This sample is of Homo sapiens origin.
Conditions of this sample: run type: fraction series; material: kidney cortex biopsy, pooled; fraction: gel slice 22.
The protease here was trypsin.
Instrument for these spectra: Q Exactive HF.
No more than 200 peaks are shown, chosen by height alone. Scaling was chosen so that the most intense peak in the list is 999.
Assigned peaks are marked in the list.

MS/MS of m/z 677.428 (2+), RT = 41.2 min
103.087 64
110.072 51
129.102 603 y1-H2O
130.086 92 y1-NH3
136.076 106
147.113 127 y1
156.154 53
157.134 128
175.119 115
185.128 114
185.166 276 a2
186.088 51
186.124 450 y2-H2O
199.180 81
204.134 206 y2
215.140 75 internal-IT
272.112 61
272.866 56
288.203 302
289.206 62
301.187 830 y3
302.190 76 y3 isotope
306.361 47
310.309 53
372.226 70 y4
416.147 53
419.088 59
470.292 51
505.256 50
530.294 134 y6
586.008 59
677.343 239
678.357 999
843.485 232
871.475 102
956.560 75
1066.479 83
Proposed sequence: VLGKITLVSAAPGK
Confidence: 0.99
Next best: -
Molecular formula: C62H112N16O17
Backbone bonds with an ion: 5 of 13
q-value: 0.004
Source protein: Acyl-coenzyme A thioesterase 13 (ACOT13, Q9NPJ3)
Taxon: Homo sapiens
Order not shown by the fragments: V1-V8, S9-A10